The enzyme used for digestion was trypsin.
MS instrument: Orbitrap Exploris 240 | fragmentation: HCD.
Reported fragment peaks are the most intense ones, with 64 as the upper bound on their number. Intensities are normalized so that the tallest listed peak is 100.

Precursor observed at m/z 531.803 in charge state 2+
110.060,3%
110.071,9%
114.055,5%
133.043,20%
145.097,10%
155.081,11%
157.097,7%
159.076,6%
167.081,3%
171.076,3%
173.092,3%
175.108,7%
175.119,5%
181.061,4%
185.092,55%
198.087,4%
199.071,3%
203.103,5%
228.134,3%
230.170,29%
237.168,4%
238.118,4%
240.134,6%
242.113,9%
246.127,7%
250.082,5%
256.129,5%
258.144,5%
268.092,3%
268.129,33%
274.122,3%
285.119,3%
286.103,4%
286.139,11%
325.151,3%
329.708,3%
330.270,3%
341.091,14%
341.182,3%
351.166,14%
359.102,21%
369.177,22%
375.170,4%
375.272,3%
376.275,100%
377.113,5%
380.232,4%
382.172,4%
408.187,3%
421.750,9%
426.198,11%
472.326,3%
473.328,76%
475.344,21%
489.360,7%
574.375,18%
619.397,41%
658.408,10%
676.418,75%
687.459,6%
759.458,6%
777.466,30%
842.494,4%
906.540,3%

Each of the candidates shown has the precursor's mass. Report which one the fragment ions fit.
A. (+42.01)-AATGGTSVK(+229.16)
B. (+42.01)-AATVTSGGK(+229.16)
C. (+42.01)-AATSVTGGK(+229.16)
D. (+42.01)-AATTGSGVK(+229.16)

Chosen: D ((+42.01)-AATTGSGVK(+229.16)).

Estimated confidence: 0.99
Peak labels: y1 = 376.275, y5 = 676.418, b2 = 185.092, y4 = 619.397, b3-H2O = 268.129, y6 = 777.466, tag ion = 230.170, b4-H2O = 369.177, y2 = 475.344, AT-H2O internal = 155.081, b3 = 286.139, b5-H2O = 426.198, y5-H2O = 658.408, AT-CO internal = 145.097, TT-CO internal = 175.108, a2 = 157.097, y6-H2O = 759.458, TG internal = 159.076, TT internal = 203.103, b1 = 114.055, a3 = 258.144, y6-H2O(2+) = 380.232, y5-H2O(2+) = 329.708, AT internal = 173.092, b2-H2O = 167.081